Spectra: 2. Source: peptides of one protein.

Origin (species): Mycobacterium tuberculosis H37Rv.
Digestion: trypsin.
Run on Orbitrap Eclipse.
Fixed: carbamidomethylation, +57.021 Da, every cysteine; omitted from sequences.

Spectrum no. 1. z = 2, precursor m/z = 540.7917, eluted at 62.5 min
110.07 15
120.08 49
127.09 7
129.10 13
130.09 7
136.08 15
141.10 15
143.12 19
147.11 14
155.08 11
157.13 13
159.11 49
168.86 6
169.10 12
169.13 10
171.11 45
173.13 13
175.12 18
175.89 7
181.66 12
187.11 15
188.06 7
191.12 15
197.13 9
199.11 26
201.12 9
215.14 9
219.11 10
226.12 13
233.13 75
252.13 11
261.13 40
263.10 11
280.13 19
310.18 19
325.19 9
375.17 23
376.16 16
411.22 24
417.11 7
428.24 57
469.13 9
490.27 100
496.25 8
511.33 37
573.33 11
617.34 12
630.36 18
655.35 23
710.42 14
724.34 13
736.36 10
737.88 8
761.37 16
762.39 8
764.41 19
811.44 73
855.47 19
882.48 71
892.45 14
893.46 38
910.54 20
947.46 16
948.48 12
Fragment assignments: 147.11 (y1 +K); 310.18 (y2 +Y); 411.22 (y3 +T); 655.35 (y5 +MI); 811.44 (y7 +GV); 882.48 (y8 +A); 490.27 (y9²⁺ +P); 199.11 (b2 +TP); 129.10 (y1-H2O); 130.09 (y1-NH3); 252.13 (b3-H2O); 171.11 (a2); 226.12 (int(PAG)); 325.19 (int(PAGV)); 136.08 (immonium Y)
Matches:
  TPAGVMITYK | firm, 99%

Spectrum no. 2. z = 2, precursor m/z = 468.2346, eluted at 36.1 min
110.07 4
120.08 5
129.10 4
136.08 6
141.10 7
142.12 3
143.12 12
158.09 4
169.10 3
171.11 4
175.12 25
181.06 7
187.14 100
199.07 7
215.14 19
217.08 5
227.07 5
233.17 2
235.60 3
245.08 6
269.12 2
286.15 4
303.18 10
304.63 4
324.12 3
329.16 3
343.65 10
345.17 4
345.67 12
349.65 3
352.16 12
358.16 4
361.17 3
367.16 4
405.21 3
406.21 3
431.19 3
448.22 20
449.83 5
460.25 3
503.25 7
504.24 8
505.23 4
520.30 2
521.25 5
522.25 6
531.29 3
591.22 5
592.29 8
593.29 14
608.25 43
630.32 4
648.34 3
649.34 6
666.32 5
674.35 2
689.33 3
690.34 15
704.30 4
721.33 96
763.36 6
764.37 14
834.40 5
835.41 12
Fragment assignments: 175.12 (y1 +R); 448.22 (y4 +GSE); 608.25 (y5 +C); 304.63 (y5²⁺); 721.33 (y6 +L); 361.17 (y6²⁺); 215.14 (b2 +TI); 158.09 (y1-NH3); 286.15 (y2-H2O); 431.19 (y4-NH3); 591.22 (y5-NH3); 704.30 (y6-NH3); 352.16 (y6-H2O²⁺); 187.14 (a2); 199.07 (int(SE-H2O)); 217.08 (int(SE))
Matches:
  TILCGSER | firm, 99%

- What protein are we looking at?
  Long-chain-fatty-acid--AMP ligase FadD23 (fadD23, P9WQ47).

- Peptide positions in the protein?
  TPAGVMITYK (177-186), TILCGSER (295-302).

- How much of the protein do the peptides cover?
  Of 584 residues, they cover 18 (3%).